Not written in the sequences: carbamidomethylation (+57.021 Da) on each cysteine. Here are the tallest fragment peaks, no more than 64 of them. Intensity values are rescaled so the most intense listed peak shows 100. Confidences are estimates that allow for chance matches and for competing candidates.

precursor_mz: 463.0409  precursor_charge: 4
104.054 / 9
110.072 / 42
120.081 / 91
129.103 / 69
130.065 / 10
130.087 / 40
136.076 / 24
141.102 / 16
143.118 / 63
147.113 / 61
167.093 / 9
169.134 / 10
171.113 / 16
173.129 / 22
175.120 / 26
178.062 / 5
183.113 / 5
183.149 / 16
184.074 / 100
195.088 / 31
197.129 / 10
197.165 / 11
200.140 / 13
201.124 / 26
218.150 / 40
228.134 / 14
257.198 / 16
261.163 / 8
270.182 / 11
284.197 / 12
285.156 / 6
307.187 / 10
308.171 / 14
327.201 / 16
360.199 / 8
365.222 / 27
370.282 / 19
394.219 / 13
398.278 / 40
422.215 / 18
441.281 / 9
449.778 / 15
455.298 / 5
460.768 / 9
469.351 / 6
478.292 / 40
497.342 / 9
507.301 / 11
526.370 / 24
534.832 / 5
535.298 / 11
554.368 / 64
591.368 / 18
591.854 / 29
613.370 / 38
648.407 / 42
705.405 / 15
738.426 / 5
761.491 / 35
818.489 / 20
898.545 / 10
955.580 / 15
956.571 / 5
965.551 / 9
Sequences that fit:
1. KVGIVGLGGIGHLGLLFAK | 99%
Mods: none; Chemical formula: C88H149N23O20; Precursor mass error: -0.2 ppm; Intensity explained: 67%; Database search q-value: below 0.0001; Protein's organism: Neurospora crassa; Order taken from the database: K1-I4, G14-L16
Matched peaks: 147.113 (y1) | 218.150 (y2) | 365.222 (y3) | 183.113 (y3^2) | 648.407 (y6) | 761.491 (y7) | 898.545 (y8) | 449.778 (y8^2) | 955.580 (y9) | 478.292 (y9^2) | 534.832 (y10^2) | 591.854 (y12^2) | 398.278 (b4) | 497.342 (b5) | 554.368 (b6) | 129.103 (y1-18) | 130.087 (y1-17) | 200.140 (y2-18) | 201.124 (y2-17) | 257.198 (a3) | 370.282 (a4) | 469.351 (a5) | 526.370 (a6) | 143.118 (int(GI-28)) | 167.093 (int(GH-28)) | 171.113 (int(GI)) | 195.088 (int(GH)) | 228.134 (int(GLG)) | 270.182 (int(VGI)) | 284.197 (int(LGL)) | 285.156 (int(GLGG)) | 308.171 (int(IGH)) | 327.201 (int(GIVG)) | 110.072 (H immonium) | 120.081 (F immonium)

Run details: Taxon: Neurospora crassa. Sample details: strain: FGSC 2489; genotype: wild type; medium: Vogel's salts, pre-grown on 2% sucrose; treatment: D-galacturonic acid + L-rhamnose; dose: 1 mM each; time: 2 minute. The proteins had been digested by trypsin. Recorded on Q Exactive.